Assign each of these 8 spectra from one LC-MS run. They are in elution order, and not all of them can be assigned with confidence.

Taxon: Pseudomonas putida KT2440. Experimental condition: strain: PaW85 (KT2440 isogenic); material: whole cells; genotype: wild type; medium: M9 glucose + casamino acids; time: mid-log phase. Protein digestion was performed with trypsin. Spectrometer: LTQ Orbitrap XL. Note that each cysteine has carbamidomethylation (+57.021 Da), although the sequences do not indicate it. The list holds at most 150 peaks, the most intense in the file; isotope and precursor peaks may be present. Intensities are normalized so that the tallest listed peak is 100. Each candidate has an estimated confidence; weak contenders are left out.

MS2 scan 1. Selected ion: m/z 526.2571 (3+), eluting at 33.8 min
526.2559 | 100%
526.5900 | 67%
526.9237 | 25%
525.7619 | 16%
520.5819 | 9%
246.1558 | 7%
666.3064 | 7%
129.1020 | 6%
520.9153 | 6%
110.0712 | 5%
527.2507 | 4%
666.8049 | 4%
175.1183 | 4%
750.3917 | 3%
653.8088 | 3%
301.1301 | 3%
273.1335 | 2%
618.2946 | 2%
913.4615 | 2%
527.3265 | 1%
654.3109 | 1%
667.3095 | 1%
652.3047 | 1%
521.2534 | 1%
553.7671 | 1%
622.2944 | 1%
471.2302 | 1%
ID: NRAEFANNREEAR, probable, 90%
Matched peaks: precursor+++ at 526.2559, precursor+++ isotope at 526.5900, precursor+++ 2nd isotope at 526.9237, precursor-NH3+++ at 520.5819, y2 at 246.1558, b11++ at 666.3064, precursor-NH3+++ isotope at 520.9153, b11++ isotope at 666.8049, y1 at 175.1183, y11++ at 653.8088, b5 at 618.2946, y11++ isotope at 654.3109, b11++ 2nd isotope at 667.3095, precursor-NH3+++ 2nd isotope at 521.2534, y9++ at 553.7671, b4 at 471.2302

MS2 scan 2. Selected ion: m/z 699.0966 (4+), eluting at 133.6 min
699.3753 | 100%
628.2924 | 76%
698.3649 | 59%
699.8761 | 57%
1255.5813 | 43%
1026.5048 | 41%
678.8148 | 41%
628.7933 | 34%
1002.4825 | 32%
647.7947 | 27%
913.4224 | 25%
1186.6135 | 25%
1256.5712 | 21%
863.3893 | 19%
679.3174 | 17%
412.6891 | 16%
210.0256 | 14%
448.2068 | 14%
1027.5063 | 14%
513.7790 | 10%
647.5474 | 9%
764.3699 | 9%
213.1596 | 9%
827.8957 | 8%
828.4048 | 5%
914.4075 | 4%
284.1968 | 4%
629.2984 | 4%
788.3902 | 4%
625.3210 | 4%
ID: HTPYQQSALIANITPGEAHGGQAFER, uncertain, 60%
Matched peaks: y12++ at 628.2924, y12 at 1255.5813, b9 at 1026.5048, y13++ at 678.8148, y12++ isotope at 628.7933, b8 at 913.4224, y13++ isotope at 679.3174, b7-H2O++ at 412.6891, b8-H2O++ at 448.2068, b9 isotope at 1027.5063, y7 at 764.3699, y16++ at 827.8957, y16++ isotope at 828.4048, y12++ 2nd isotope at 629.2984

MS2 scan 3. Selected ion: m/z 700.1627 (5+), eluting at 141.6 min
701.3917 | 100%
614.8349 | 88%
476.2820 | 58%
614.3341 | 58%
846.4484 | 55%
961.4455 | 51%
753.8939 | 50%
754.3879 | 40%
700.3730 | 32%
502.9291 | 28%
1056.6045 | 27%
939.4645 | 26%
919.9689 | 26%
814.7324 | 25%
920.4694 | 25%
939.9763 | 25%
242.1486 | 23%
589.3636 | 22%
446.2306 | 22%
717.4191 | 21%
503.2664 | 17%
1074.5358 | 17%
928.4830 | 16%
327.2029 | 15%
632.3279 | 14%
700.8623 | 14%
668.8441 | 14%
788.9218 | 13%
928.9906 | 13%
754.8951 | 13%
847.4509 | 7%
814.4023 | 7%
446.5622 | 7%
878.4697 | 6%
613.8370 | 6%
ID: QRVIHVYTHDSIGLGEDGPTHQPIEQLTSLR, probable, 90%
Matched peaks: y4 at 476.2820, y15++ at 846.4484, b13++ at 753.8939, b13+++ at 502.9291, y9 at 1056.6045, y17++ at 939.4645, internal QL at 242.1486, y5 at 589.3636, b11+++ at 446.2306, y6 at 717.4191, b13+++ isotope at 503.2664, b11++ at 668.8441, y14++ at 788.9218, b22+++ at 814.4023, b11+++ isotope at 446.5622

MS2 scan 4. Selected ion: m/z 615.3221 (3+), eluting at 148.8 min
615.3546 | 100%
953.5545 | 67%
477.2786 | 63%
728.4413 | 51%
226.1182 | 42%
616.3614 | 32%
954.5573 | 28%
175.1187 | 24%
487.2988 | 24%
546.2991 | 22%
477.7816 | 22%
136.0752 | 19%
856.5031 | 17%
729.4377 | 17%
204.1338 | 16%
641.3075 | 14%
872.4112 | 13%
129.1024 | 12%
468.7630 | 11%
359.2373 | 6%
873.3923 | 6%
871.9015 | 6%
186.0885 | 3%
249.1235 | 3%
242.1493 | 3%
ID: MGQQLTMTPQLQQAIR, probable, 90%
Matched peaks: y8 at 953.5545, y8++ at 477.2786, y6 at 728.4413, internal PQ at 226.1182, y8 isotope at 954.5573, y1 at 175.1187, y4 at 487.2988, y8++ isotope at 477.7816, y7 at 856.5031, b6-H2O at 641.3075, y8-NH3++ at 468.7630, y3 at 359.2373, b8-H2O at 873.3923, internal GQ at 186.0885, internal QL at 242.1493

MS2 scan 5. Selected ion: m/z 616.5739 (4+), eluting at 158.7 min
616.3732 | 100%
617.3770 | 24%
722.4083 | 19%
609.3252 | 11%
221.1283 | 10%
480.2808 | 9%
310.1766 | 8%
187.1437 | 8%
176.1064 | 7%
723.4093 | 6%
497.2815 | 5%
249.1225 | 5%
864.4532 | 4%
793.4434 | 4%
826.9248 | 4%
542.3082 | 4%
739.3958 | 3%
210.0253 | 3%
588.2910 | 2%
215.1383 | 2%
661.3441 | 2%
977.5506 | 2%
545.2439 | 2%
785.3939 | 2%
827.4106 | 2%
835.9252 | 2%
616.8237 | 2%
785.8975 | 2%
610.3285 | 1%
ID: FTLDTSVKIHPESNTALEGLYK, probable, 90%
Matched peaks: y6 at 722.4083, y5 at 609.3252, a2 at 221.1283, y4 at 480.2808, y2 at 310.1766, internal TL-CO at 187.1437, y6 isotope at 723.4093, b2 at 249.1225, y7 at 793.4434, b15-H2O++ at 826.9248, internal TL at 215.1383, y12++ at 661.3441, b14++ at 785.3939, b15-NH3++ at 827.4106, b15++ at 835.9252, b14++ isotope at 785.8975, y5 isotope at 610.3285

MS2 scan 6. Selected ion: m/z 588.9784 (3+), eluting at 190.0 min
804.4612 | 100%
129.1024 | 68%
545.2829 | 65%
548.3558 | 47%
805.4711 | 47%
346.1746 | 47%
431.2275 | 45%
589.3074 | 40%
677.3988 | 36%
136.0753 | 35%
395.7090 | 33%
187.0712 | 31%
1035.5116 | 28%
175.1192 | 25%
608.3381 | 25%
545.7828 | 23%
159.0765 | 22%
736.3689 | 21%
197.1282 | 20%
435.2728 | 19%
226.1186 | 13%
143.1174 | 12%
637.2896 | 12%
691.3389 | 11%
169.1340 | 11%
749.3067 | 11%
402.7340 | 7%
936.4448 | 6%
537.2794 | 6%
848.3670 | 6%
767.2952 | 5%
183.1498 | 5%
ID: GEGVDYQVIPVFGVTGK, probable, 90%
Matched peaks: y8 at 804.4612, y1-H2O at 129.1024, y8 isotope at 805.4711, imm. Y at 136.0753, b2 at 187.0712, y6 at 608.3381, a2 at 159.0765, b7 at 749.3067, y8++ at 402.7340, b8 at 848.3670

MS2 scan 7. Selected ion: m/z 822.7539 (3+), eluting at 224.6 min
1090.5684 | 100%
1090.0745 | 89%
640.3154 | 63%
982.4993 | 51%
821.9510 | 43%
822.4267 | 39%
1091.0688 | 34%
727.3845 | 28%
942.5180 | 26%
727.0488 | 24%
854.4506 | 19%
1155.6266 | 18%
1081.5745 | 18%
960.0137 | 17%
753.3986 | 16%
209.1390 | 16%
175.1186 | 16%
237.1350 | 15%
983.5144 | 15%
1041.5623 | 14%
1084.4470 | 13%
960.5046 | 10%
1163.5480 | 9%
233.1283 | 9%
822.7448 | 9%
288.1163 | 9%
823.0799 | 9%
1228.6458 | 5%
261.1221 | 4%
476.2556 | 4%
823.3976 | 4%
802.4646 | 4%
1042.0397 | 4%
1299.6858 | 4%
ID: SAEPYLQQLHAFVGATLGEAAHR, secure, 99%
Matched peaks: y20++ isotope at 1090.5684, y20++ at 1090.0745, y6 at 640.3154, y10 at 982.4993, y20++ 2nd isotope at 1091.0688, y20+++ isotope at 727.3845, y20+++ at 727.0488, y8 at 854.4506, y11 at 1081.5745, y18++ at 960.0137, y7 at 753.3986, y1 at 175.1186, internal PY-CO at 233.1283, b3 at 288.1163, y12 at 1228.6458, internal PY at 261.1221, y13 at 1299.6858

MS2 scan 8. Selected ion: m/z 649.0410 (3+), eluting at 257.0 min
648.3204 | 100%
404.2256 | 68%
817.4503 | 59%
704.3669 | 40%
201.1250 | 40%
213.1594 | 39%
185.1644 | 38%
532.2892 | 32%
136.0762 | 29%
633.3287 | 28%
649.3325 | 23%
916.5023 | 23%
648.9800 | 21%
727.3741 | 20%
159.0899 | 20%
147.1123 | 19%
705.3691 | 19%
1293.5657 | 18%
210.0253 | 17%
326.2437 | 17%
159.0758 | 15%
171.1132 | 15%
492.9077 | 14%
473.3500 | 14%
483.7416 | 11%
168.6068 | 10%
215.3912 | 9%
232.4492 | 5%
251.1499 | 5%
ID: VLLVSAEGIFVLATQGATR, probable, 90%
Matched peaks: y4 at 404.2256, y8 at 817.4503, y7 at 704.3669, b2 at 213.1594, a2 at 185.1644, y6 at 633.3287, y7 isotope at 705.3691, b3 at 326.2437, internal SA at 159.0758, internal GI at 171.1132